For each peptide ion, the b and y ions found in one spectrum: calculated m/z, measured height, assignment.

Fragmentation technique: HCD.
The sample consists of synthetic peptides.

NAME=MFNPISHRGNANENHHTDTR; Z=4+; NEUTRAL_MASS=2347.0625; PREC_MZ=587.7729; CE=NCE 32
(175.119 5) [y1]
(276.167 100) [y2]
(279.116 25) [b2]
(315.154 6) [y5++]
(383.683 5) [y6++]
(391.194 2) [y3]
(393.159 11) [b3]
(440.705 5) [y7++]
(490.230 1) [b13+++]
(492.241 9) [y4]
(505.226 1) [y8++]
(553.588 1) [y14+++]
(582.599 13) [y15+++]
(620.293 10) [y16+++]
(629.300 16) [y5]
(652.644 86) [y17+++]
(653.299 54) [b17+++]
(683.298 3) [y12++]
(690.658 46) [y18+++]
(739.681 16) [y19+++]
(766.359 4) [y6]
(791.863 1) [b14++]
(829.878 3) [y14++]
(873.394 16) [y15++]
(880.402 4) [y7]
(929.936 5) [y16++]
(978.463 9) [y17++]
(979.445 4) [b17++]
(1009.445 1) [y8]

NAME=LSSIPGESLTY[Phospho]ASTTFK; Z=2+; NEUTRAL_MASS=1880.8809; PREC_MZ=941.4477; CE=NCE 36
(147.113 30) [y1]
(201.123 54) [b2]
(288.155 41) [b3]
(294.181 37) [y2]
(395.229 33) [y3]
(496.277 32) [y4]
(499.715 3) [y8++]
(556.257 4) [y9++]
(583.309 50) [y5]
(654.346 54) [y6]
(741.332 61) [y13++]
(897.375 57) [y7]
(998.423 100) [y8]
(1111.507 44) [y9]
(1198.539 59) [y10]
(1327.582 8) [y11]
(1384.603 41) [y12]
(1481.656 90) [y13]

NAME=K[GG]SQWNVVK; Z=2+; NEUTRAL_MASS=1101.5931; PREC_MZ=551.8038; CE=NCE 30
(147.113 89) [y1]
(246.181 64) [y2]
(330.177 20) [b2]
(345.250 15) [y3]
(379.683 16) [b5++]
(429.217 8) [b6++]
(458.236 24) [b3]
(459.293 24) [y4]
(644.315 12) [b4]
(645.372 49) [y5]
(758.358 25) [b5]
(773.430 73) [y6]
(857.426 45) [b6]
(860.462 100) [y7]
(956.495 24) [b7]

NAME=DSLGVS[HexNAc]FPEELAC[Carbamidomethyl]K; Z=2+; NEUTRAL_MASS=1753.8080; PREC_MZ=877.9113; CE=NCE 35
(203.066 5) [b2]
(307.143 19) [y2]
(316.150 3) [b3]
(373.172 27) [b4]
(378.181 21) [y3]
(491.265 18) [y4]
(620.307 14) [y5]
(749.350 3) [y6]
(846.403 100) [y7]
(993.471 20) [y8]
(1552.756 15) [y12]

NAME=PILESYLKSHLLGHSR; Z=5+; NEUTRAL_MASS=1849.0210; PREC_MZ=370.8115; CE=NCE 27
(175.119 10) [y1]
(200.109 15) [y3++]
(211.144 57) [b2]
(228.138 2) [y6+++]
(228.619 13) [y4++]
(262.151 28) [y2]
(273.824 4) [y7+++]
(285.161 26) [y5++]
(302.835 6) [y8+++]
(324.228 37) [b3]
(341.703 15) [y6++]
(345.533 17) [y9+++]
(383.228 47) [y10+++]
(399.210 14) [y3]
(410.233 19) [y7++]
(437.582 21) [y11+++]
(453.271 24) [b4]
(453.749 60) [y8++]
(456.231 100) [y4]
(466.593 25) [y12+++]
(509.607 13) [y13+++]
(517.796 67) [y9++]
(540.303 17) [b5]
(547.302 11) [y14+++]
(569.315 80) [y5]
(574.338 29) [y10++]
(584.822 2) [b10++]
(655.870 9) [y11++]
(682.399 36) [y6]
(699.386 23) [y12++]
(703.366 1) [b6]
(763.907 8) [y13++]
(819.458 8) [y7]
(820.449 2) [y14++]
(906.490 13) [y8]
(1034.585 2) [y9]

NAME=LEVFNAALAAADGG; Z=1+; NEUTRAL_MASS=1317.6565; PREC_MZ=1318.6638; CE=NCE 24
(342.202 3) [b3]
(390.162 3) [y5]
(461.199 4) [y6]
(489.271 2) [b4]
(574.283 19) [y7]
(603.314 4) [b5]
(645.320 20) [y8]
(674.351 20) [b6]
(716.357 10) [y9]
(745.388 54) [b7]
(858.472 65) [b8]
(929.509 95) [b9]
(977.469 7) [y11]
(1000.546 100) [b10]
(1071.583 60) [b11]
(1076.537 3) [y12]
(1186.610 39) [b12]
(1243.632 14) [b13]

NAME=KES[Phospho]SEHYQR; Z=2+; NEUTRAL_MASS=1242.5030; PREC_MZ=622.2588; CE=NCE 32
(175.119 81) [y1]
(258.145 76) [b2]
(303.178 41) [y2]
(466.241 59) [y3]
(493.690 17) [y7++]
(603.300 77) [y4]
(732.342 27) [y5]
(819.374 100) [y6]
(986.373 26) [y7]

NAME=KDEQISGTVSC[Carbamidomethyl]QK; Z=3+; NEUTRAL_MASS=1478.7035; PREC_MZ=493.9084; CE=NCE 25
(147.113 3) [y1]
(244.129 3) [b2]
(251.119 4) [b4++]
(261.621 4) [y4++]
(275.171 3) [y2]
(307.661 5) [b5++]
(311.155 10) [y5++]
(351.177 21) [b6++]
(361.679 5) [y6++]
(390.189 5) [y7++]
(430.211 6) [b8++]
(433.705 3) [y8++]
(435.202 11) [y3]
(501.230 50) [b4]
(522.234 100) [y4]
(603.277 1) [b11++]
(614.314 39) [b5]
(621.302 40) [y5]
(667.306 1) [b12++]
(701.346 12) [b6]
(722.350 12) [y6]
(758.368 12) [b7]
(779.372 37) [y7]
(859.416 18) [b8]
(866.404 23) [y8]
(958.484 2) [b9]